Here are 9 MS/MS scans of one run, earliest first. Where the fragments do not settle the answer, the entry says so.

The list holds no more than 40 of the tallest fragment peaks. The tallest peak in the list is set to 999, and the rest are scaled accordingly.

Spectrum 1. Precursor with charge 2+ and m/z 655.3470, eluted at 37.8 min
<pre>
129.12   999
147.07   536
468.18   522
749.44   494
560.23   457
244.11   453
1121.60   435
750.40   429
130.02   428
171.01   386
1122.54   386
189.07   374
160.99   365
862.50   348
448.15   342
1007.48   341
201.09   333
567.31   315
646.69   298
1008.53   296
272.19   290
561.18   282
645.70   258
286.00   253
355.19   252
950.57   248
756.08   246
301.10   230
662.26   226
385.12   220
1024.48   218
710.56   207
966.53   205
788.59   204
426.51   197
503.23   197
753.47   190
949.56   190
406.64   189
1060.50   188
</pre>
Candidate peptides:
#1 STN[Deamidated]GSLSTLTTVK [95%]
Chemical formula: C54H96N14O23; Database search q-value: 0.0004; Precursor neutral mass: 1308.679 Da; Residues the ladder does not order: S1-T2, N3-G4, T8-V12
Fragment matches:
<pre>
129.12   999 [y1-H2O+]
147.07   536 [y1+]
468.18   522 [none]
749.44   494 [y7+]
560.23   457 [none]
244.11   453 [none]
1121.60   435 [y11+]
750.40   429 [none]
130.02   428 [none]
171.01   386 [b2-H2O+]
1122.54   386 [y11+ iso1]
189.07   374 [b2+]
160.99   365 [a2+]
862.50   348 [y8+]
448.15   342 [b5+]
1007.48   341 [none]
201.09   333 [none]
567.31   315 [none]
646.69   298 [none]
1008.53   296 [none]
272.19   290 [none]
561.18   282 [none]
645.70   258 [none]
286.00   253 [b3-H2O+]
355.19   252 [none]
950.57   248 [none]
756.08   246 [none]
301.10   230 [none]
662.26   226 [y6+]
385.12   220 [none]
1024.48   218 [none]
710.56   207 [none]
966.53   205 [none]
788.59   204 [none]
426.51   197 [none]
503.23   197 [none]
753.47   190 [none]
949.56   190 [y9+]
406.64   189 [none]
1060.50   188 [none]
</pre>

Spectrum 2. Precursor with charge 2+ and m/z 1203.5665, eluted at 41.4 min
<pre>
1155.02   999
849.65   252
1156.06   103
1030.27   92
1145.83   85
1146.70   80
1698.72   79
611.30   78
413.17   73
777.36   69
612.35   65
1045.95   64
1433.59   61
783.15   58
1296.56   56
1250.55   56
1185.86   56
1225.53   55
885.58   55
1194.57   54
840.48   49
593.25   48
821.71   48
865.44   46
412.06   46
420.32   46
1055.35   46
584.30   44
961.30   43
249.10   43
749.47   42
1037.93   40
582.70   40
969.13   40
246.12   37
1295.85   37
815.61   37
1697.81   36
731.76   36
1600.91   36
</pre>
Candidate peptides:
#1 TFYKAPS[Phospho]VHGGYGGQGISVSSAR [90%]
Chemical formula: C103H157N30O35P; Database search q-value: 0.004; Precursor neutral mass: 2405.118 Da; Residues the ladder does not order: T1-F2, K4-A5, S7-G11, Y12-G13, G14-V19, A22-R23
Fragment matches:
<pre>
1155.02   999 [parent-H3PO4++]
849.65   252 [y18-H3PO4++ or y17++]
1156.06   103 [none]
1030.27   92 [y21-H3PO4++]
1145.83   85 [none]
1146.70   80 [none]
1698.72   79 [y17+]
611.30   78 [b5+]
413.17   73 [none]
777.36   69 [b7-H3PO4+]
612.35   65 [none]
1045.95   64 [none]
1433.59   61 [none]
783.15   58 [none]
1296.56   56 [none]
1250.55   56 [none]
1185.86   56 [none]
1225.53   55 [b11+]
885.58   55 [none]
1194.57   54 [parent-H2O++]
840.48   49 [none]
593.25   48 [b5-H2O+]
821.71   48 [none]
865.44   46 [none]
412.06   46 [b3+]
420.32   46 [y4+]
1055.35   46 [none]
584.30   44 [none]
961.30   43 [y10+]
249.10   43 [b2+]
749.47   42 [none]
1037.93   40 [none]
582.70   40 [none]
969.13   40 [none]
246.12   37 [y2+]
1295.85   37 [none]
815.61   37 [none]
1697.81   36 [y18-H3PO4+]
731.76   36 [none]
1600.91   36 [y17-H3PO4+]
</pre>

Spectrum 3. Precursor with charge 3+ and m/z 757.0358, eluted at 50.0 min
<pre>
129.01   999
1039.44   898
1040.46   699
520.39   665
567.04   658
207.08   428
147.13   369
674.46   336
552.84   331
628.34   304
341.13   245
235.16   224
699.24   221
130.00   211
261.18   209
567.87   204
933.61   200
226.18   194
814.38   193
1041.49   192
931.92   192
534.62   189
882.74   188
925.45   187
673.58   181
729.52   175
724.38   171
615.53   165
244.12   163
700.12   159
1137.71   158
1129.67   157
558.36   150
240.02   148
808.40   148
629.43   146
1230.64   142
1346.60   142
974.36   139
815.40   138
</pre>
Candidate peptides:
#1 KQEELKS[Phospho]PPLPQDSGFFNK [95%]
Chemical formula: C99H154N25O34P; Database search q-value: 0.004; Source protein: G kinase-anchoring protein 1-A (gkap1-a, Q6GNQ4); Position in protein: 191-209; Precursor neutral mass: 2268.086 Da; Residues the ladder does not order: K1-L5, K6-S7, P8-L10, P11-Q12, S14-F16
Fragment matches:
<pre>
129.01   999 [b2++ or y1-H2O+]
1039.44   898 [y9+]
1040.46   699 [y9+ iso1]
520.39   665 [y9++]
567.04   658 [b10-H3PO4++]
207.08   428 [none]
147.13   369 [y1+]
674.46   336 [none]
552.84   331 [none]
628.34   304 [b5+]
341.13   245 [none]
235.16   224 [none]
699.24   221 [y6+]
130.00   211 [none]
261.18   209 [y2+]
567.87   204 [none]
933.61   200 [y16-H2O++]
226.18   194 [none]
814.38   193 [y7+]
1041.49   192 [none]
931.92   192 [b16++]
534.62   189 [none]
882.74   188 [b16-H3PO4++]
925.45   187 [y8-NH3+]
673.58   181 [none]
729.52   175 [none]
724.38   171 [parent-H3PO4+++]
615.53   165 [none]
244.12   163 [y2-NH3+]
700.12   159 [none]
1137.71   158 [none]
1129.67   157 [none]
558.36   150 [none]
240.02   148 [none]
808.40   148 [none]
629.43   146 [b5+ iso1]
1230.64   142 [b10+]
1346.60   142 [y12+]
974.36   139 [none]
815.40   138 [none]
</pre>

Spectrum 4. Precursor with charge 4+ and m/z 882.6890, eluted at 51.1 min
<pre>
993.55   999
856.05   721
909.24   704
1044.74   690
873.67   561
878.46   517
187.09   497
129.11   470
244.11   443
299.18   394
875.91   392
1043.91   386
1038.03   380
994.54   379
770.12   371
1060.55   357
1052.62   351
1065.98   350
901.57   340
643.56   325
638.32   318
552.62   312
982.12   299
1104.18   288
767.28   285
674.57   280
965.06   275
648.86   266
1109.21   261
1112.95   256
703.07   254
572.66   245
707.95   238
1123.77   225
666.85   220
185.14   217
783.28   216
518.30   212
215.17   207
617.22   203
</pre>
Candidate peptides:
#1 LANVHQATSEN[Deamidated]HEQAADPAIQALESRQEDILK [45%]
#2 LANVHQ[Deamidated]ATSENHEQAADPAIQALESRQEDILK [30%]
#3 LANVHQATSENHEQ[Deamidated]AADPAIQALESRQEDILK [5%]
These differ only in where the modification sits.
Precursor neutral mass: 3526.727 Da
Fragment matches for the leading candidate:
<pre>
993.55   999 [b19++]
856.05   721 [y15++]
909.24   704 [b17++]
1044.74   690 [none]
873.67   561 [none]
878.46   517 [parent-H2O++++]
187.09   497 [none]
129.11   470 [y1-H2O+]
244.11   443 [none]
299.18   394 [b3+]
875.91   392 [none]
1043.91   386 [none]
1038.03   380 [none]
994.54   379 [none]
770.12   371 [none]
1060.55   357 [none]
1052.62   351 [b29+++]
1065.98   350 [none]
901.57   340 [y7+]
643.56   325 [none]
638.32   318 [none]
552.62   312 [none]
982.12   299 [none]
1104.18   288 [y20-H2O++]
767.28   285 [none]
674.57   280 [none]
965.06   275 [none]
648.86   266 [none]
1109.21   261 [none]
1112.95   256 [y20++]
703.07   254 [none]
572.66   245 [none]
707.95   238 [b13-H2O++]
1123.77   225 [none]
666.85   220 [none]
185.14   217 [b2+]
783.28   216 [none]
518.30   212 [b5-NH3+]
215.17   207 [none]
617.22   203 [y5+]
</pre>

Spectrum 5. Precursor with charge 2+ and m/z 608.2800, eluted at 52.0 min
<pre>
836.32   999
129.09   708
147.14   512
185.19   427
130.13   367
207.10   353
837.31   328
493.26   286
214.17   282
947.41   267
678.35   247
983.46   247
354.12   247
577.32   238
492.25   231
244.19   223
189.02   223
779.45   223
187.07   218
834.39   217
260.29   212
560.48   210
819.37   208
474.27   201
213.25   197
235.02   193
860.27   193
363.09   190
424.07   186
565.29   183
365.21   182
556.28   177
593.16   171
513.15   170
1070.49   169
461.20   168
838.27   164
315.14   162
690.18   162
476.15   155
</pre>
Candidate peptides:
#1 GSSFGTWECIK via the M+1 peak [99%]
Chemical formula: C54H79N13O17S; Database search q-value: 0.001; Precursor neutral mass: 1214.545 Da (M+1 peak); Residues the ladder does not order: G1-S2
Fragment matches:
<pre>
836.32   999 [y7+]
129.09   708 [y1-H2O+]
147.14   512 [y1+]
185.19   427 [none]
130.13   367 [none]
207.10   353 [none]
837.31   328 [y7+ iso1]
493.26   286 [none]
214.17   282 [b3-H2O+]
947.41   267 [none]
678.35   247 [y5+]
983.46   247 [y8+]
354.12   247 [none]
577.32   238 [none]
492.25   231 [y4+]
244.19   223 [none]
189.02   223 [none]
779.45   223 [y6+]
187.07   218 [none]
834.39   217 [b8-H2O+]
260.29   212 [y2+]
560.48   210 [none]
819.37   208 [y7-NH3+]
474.27   201 [y4-H2O+]
213.25   197 [none]
235.02   193 [none]
860.27   193 [none]
363.09   190 [y3+]
424.07   186 [none]
565.29   183 [none]
365.21   182 [none]
556.28   177 [none]
593.16   171 [none]
513.15   170 [none]
1070.49   169 [y9+]
461.20   168 [none]
838.27   164 [none]
315.14   162 [none]
690.18   162 [none]
476.15   155 [none]
</pre>

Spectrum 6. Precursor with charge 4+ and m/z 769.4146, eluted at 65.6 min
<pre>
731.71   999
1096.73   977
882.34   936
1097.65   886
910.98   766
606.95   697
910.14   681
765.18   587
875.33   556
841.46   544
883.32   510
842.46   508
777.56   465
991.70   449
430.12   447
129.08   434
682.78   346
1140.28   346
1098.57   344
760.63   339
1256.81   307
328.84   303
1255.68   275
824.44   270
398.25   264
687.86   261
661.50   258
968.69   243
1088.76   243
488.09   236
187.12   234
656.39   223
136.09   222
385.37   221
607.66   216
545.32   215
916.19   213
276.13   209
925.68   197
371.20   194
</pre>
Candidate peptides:
#1 LREEQLLPIYHQVAVRFADLHDTPGR via the M+1 peak [99%]
Chemical formula: C138H217N41O39; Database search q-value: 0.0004; Source protein: acetyl-CoA carboxylase (LOC108715603, A0A1L8HZX3); Position in protein: 2249-2274; Precursor neutral mass: 3073.629 Da (M+1 peak); Residues the ladder does not order: L1-Q5, P8-I9, V13-D19, L20-H21, T23-R26
Fragment matches:
<pre>
731.71   999 [y19+++]
1096.73   977 [y19++]
882.34   936 [b7+]
1097.65   886 [none]
910.98   766 [none]
606.95   697 [y16+++]
910.14   681 [y16++ or y8+]
765.18   587 [none]
875.33   556 [none]
841.46   544 [y15++]
883.32   510 [b7+ iso1]
842.46   508 [none]
777.56   465 [y14++]
991.70   449 [y17++]
430.12   447 [y4+]
129.08   434 [none]
682.78   346 [none]
1140.28   346 [b19++]
1098.57   344 [none]
760.63   339 [b19+++ or b12++]
1256.81   307 [none]
328.84   303 [y3+ or b5++]
1255.68   275 [b10+]
824.44   270 [none]
398.25   264 [y7++]
687.86   261 [b11-H2O++]
661.50   258 [y17+++]
968.69   243 [none]
1088.76   243 [none]
488.09   236 [none]
187.12   234 [none]
656.39   223 [b5+]
136.09   222 [imm Y]
385.37   221 [b6++]
607.66   216 [none]
545.32   215 [y5+]
916.19   213 [none]
276.13   209 [none]
925.68   197 [none]
371.20   194 [a3+]
</pre>

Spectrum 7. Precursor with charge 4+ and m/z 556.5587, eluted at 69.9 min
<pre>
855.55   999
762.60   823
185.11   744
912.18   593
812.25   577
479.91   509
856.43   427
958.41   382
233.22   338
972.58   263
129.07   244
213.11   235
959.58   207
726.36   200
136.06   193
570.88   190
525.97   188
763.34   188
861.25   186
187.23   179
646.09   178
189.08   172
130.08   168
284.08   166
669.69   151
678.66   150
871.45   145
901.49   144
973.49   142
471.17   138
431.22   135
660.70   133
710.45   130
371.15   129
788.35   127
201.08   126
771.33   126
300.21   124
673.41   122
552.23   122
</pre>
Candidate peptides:
#1 VISTLSVGFD[Dehydrated]HLALDEIKQR [75%]
#2 VISTLS[Dehydrated]VGFDHLALDEIKQR [10%]
These differ only in where the modification sits.
Precursor neutral mass: 2222.206 Da
Fragment matches for the leading candidate:
<pre>
855.55   999 [y15++]
762.60   823 [y13++]
185.11   744 [a2+]
912.18   593 [y16++]
812.25   577 [y14++]
479.91   509 [none]
856.43   427 [none]
958.41   382 [none]
233.22   338 [none]
972.58   263 [y8+]
129.07   244 [none]
213.11   235 [b2+]
959.58   207 [none]
726.36   200 [none]
136.06   193 [none]
570.88   190 [y15+++]
525.97   188 [none]
763.34   188 [none]
861.25   186 [none]
187.23   179 [none]
646.09   178 [none]
189.08   172 [none]
130.08   168 [none]
284.08   166 [none]
669.69   151 [none]
678.66   150 [none]
871.45   145 [none]
901.49   144 [y7+]
973.49   142 [y8+ iso1]
471.17   138 [none]
431.22   135 [y3+]
660.70   133 [y11++]
710.45   130 [none]
371.15   129 [none]
788.35   127 [y6+]
201.08   126 [none]
771.33   126 [y6-NH3+]
300.21   124 [b3+]
673.41   122 [y5+]
552.23   122 [parent-H2O++++]
</pre>

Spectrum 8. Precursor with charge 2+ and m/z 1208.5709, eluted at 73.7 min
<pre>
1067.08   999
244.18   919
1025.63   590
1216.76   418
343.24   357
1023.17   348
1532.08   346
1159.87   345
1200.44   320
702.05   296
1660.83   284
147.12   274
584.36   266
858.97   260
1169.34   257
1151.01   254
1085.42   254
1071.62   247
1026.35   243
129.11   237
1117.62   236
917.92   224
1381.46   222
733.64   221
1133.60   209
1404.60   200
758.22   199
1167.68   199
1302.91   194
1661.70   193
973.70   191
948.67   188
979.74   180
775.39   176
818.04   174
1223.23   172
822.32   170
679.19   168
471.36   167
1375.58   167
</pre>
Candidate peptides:
#1 VST[Phospho]PYKEETTDAICVDIQVPK [60%]
#2 VS[Phospho]TPYKEETTDAICVDIQVPK [30%]
These differ only in where the modification sits.
Precursor neutral mass: 2415.127 Da
Fragment matches for the leading candidate:
<pre>
1067.08   999 [none]
244.18   919 [y2+]
1025.63   590 [none]
1216.76   418 [none]
343.24   357 [y3+]
1023.17   348 [none]
1532.08   346 [none]
1159.87   345 [parent-H3PO4++]
1200.44   320 [none]
702.05   296 [y13++ or b12++]
1660.83   284 [y15+]
147.12   274 [y1+]
584.36   266 [y5+]
858.97   260 [none]
1169.34   257 [none]
1151.01   254 [none]
1085.42   254 [none]
1071.62   247 [none]
1026.35   243 [none]
129.11   237 [y1-H2O+]
1117.62   236 [none]
917.92   224 [none]
1381.46   222 [none]
733.64   221 [none]
1133.60   209 [none]
1404.60   200 [none]
758.22   199 [none]
1167.68   199 [none]
1302.91   194 [none]
1661.70   193 [y15+ iso1]
973.70   191 [b17++]
948.67   188 [none]
979.74   180 [none]
775.39   176 [none]
818.04   174 [none]
1223.23   172 [none]
822.32   170 [none]
679.19   168 [none]
471.36   167 [y4+]
1375.58   167 [none]
</pre>

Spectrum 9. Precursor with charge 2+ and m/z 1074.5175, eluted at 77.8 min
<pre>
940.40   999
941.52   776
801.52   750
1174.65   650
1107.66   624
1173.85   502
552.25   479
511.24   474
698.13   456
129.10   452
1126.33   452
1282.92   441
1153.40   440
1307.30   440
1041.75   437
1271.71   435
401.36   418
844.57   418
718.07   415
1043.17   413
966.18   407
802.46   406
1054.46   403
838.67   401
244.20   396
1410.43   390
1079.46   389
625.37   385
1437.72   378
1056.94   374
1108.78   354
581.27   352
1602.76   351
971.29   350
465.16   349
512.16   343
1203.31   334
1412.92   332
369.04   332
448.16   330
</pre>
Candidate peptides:
#1 SGDSTVPVTNC[Trioxidation]VSDISHLIR [35%]
Precursor neutral mass: 2147.020 Da
Fragment matches:
<pre>
940.40   999 [y8+ or b10-H2O+]
941.52   776 [none]
801.52   750 [y14++]
1174.65   650 [none]
1107.66   624 [none]
1173.85   502 [none]
552.25   479 [none]
511.24   474 [none]
698.13   456 [none]
129.10   452 [none]
1126.33   452 [none]
1282.92   441 [none]
1153.40   440 [none]
1307.30   440 [none]
1041.75   437 [none]
1271.71   435 [none]
401.36   418 [y3+]
844.57   418 [b9+]
718.07   415 [none]
1043.17   413 [none]
966.18   407 [none]
802.46   406 [none]
1054.46   403 [none]
838.67   401 [none]
244.20   396 [none]
1410.43   390 [b14+]
1079.46   389 [none]
625.37   385 [y5+]
1437.72   378 [none]
1056.94   374 [none]
1108.78   354 [none]
581.27   352 [none]
1602.76   351 [none]
971.29   350 [none]
465.16   349 [none]
512.16   343 [none]
1203.31   334 [none]
1412.92   332 [none]
369.04   332 [none]
448.16   330 [b5+]
</pre>

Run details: Organism of origin: Xenopus laevis. Experimental condition: material: egg extract; extract: biotinylated H3.3 N-terminal tail peptide pull-down, streptavidin beads. Protein digestion was performed with trypsin. For these measurements the instrument was Orbitrap Fusion and fragmentation was done by HCD. Fragment tolerance: 0.5 m/z.